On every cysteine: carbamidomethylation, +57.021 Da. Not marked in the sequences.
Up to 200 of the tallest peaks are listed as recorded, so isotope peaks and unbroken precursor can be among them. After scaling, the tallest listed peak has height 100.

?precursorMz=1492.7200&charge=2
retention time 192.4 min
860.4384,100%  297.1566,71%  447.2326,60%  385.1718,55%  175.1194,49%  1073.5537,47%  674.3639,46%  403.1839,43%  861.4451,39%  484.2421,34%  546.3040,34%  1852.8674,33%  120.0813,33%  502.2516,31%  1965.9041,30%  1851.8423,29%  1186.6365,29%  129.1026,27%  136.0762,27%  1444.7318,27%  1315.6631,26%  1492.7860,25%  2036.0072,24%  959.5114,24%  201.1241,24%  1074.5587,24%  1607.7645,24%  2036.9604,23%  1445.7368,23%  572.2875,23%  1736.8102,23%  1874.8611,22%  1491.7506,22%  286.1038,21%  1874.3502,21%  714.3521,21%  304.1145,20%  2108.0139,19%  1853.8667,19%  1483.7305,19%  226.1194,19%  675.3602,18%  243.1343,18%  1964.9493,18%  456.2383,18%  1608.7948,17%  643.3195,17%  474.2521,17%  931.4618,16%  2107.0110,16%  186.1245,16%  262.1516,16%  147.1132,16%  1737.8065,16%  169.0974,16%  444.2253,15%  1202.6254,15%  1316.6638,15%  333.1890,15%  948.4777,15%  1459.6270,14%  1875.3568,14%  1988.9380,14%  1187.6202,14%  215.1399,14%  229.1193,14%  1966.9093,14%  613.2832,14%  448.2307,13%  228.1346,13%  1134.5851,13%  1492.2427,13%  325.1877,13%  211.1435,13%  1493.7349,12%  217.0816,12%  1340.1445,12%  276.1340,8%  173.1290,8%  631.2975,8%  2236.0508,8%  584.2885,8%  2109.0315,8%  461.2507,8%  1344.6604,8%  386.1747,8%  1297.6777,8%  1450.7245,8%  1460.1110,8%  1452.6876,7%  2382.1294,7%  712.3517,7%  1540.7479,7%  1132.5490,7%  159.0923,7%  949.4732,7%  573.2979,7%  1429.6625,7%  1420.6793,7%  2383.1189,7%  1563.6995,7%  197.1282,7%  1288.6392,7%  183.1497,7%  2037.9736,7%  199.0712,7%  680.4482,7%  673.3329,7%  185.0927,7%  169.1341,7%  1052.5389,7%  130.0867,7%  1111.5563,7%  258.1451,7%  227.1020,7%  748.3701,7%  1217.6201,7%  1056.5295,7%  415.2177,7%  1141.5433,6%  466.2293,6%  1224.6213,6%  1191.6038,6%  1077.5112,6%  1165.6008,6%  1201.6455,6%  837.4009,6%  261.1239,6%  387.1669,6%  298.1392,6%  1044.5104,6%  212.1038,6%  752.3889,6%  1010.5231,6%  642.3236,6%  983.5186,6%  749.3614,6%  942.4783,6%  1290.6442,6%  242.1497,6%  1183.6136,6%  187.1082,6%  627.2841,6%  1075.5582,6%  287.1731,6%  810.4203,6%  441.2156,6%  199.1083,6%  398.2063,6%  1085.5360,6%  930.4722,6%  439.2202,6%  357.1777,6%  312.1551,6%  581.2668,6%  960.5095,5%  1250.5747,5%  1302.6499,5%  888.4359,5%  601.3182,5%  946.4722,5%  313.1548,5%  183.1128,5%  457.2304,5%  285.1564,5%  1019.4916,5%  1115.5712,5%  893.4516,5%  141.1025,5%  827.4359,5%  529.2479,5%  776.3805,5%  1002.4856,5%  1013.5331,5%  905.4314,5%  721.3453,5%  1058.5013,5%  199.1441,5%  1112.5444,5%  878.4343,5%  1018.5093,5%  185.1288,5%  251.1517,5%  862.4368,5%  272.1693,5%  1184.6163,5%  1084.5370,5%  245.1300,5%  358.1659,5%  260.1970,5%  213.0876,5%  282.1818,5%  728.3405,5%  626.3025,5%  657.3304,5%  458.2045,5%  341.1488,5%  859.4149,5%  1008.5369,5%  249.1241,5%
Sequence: GFTPAQFQAALDEYEELNVWQVNASR with an M+1 precursor
Chance of being right: 85%
Formula: C134H195N35O43
Theoretical neutral mass: 2982.4148 Da
Bonds covered: 20 of 25
Protein's organism: Homo sapiens
Fragment ions:
ion	m/z
imm F	120.08
imm Y	136.08
int PA-CO	141.10
imm W	159.09
int PA	169.10
y1	175.12
int AL	185.13
int TP	199.11
int LD-CO	201.12
int EL-CO	215.14
int LN	228.13
int LD	229.12
int EL	243.13
int FT	249.12
y2	262.15
int QF	276.13
int VNA	285.16
int PAQ	297.16
y3	333.19
int ELN	357.18
int TPAQ	398.21
int PAQF	444.23
y4	447.23
y5	546.30
int PAQFQ	572.29
b6-H2O	584.29
int PAQFQA	643.32
y6-NH3	657.33
y6	674.36
b7	749.36
b8-H2O	859.41
y7	860.44
y7 13C	861.45
y8-NH3	942.48
b9	948.48
b9 13C	949.47
y8	959.51
y8 13C	960.51
b10-NH3	1002.49
y17++	1018.51
b10	1019.49
y9-NH3	1056.53
y9	1073.55
y9 13C	1074.56
y9 13C2	1075.56
b11-NH3	1115.57
y10	1186.64
y11-H2O	1297.68
y11	1315.66
y11 13C	1316.66
y12	1444.73
y12 13C	1445.74
parent-NH3++	1483.73
y13	1607.76
y14	1736.81
y14 13C	1737.81
y15	1851.84
y16	1964.95
y17	2036.01
y18	2107.01
y18 13C	2108.01
y18 13C2	2109.03
y20	2382.13
y20 13C	2383.12

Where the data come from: organism=Homo sapiens. Recorded for this sample: run type: fraction series; strain: HEK293; material: cells; dose: 250 µg peptide; fraction: 02. Proteins were proteolysed with trypsin. Frag. method: HCD.